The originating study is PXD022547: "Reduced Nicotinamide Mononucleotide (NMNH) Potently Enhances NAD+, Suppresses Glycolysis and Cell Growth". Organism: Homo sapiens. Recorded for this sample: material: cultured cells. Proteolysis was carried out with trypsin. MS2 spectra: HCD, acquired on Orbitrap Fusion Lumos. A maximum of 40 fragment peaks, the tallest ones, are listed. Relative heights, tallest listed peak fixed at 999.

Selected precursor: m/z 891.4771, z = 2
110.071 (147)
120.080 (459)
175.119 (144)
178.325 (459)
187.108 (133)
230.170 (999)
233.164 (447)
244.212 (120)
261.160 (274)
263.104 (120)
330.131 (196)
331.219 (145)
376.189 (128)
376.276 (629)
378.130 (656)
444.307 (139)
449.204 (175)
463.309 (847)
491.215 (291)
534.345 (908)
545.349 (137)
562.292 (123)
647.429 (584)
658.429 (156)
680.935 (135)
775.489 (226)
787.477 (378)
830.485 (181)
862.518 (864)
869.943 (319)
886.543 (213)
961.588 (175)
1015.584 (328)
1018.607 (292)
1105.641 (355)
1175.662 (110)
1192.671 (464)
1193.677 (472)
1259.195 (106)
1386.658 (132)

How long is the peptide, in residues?
Residue count: 15.

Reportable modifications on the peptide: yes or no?
Yes. Mods: a TMT 6/10/11-plex tag on K15.

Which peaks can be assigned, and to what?
- y1, 376.276
- y2, 463.309
- y3, 534.345
- y4, 647.429
- y5, 775.489
- y6, 862.518
- y7, 961.588
- y8, 1018.607
- y9, 1105.641
- y10, 1192.671
- b2, 261.160
- b3, 376.189
- b4, 491.215
- a2, 233.164
- internal-VS, 187.108
- internal-FD, 263.104
- internal-DDV, 330.131
- internal-FDD, 378.130
- imm F, 120.080
- cleaved tag, 230.170
- y10 isotope, 1193.677

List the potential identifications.
IFDDVSSGVSQLASK[TMT6plex]
How sure: secure